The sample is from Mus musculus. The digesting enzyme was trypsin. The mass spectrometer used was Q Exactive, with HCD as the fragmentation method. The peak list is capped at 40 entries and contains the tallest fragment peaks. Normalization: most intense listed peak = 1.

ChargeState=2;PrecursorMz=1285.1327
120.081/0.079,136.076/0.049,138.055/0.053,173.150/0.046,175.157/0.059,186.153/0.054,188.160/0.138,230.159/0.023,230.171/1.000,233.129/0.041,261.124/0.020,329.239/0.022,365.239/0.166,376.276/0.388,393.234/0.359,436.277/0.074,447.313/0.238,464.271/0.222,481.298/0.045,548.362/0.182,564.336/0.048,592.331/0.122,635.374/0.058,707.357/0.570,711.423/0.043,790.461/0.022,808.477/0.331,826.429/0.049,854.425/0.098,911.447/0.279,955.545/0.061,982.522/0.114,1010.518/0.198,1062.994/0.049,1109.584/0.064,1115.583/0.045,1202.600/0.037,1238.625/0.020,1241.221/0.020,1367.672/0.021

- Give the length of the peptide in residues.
  It contains 18 residues.

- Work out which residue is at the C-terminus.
  K, that is, lysine.

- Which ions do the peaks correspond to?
  376.276,y1
447.313,y2
548.362,y3
711.423,y4
808.477,y5
955.545,y6
1115.583,y7
1202.600,y8
393.234,b1
464.271,b2
592.331,b3
707.357,b4
854.425,b5
911.447,b6
1010.518,b7
1109.584,b8
1238.625,b9
1367.672,b10
790.461,y5-H2O
365.239,a1
436.277,a2
564.336,a3
826.429,a5
982.522,a7
233.129,internal PY-CO
261.124,internal PY
120.081,immonium F
136.076,immonium Y
230.171,whole tag

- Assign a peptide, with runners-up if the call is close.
  [+229.1629]-YAQDFGVVEESC[+57.0215]FPYTAK[+229.1629]
Match probability: 90%

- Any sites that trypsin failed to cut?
  None present.

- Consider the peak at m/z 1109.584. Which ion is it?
  That peak, m/z 1109.584, is b8: the first 8 residues (YAQDFGVV), charge 1+.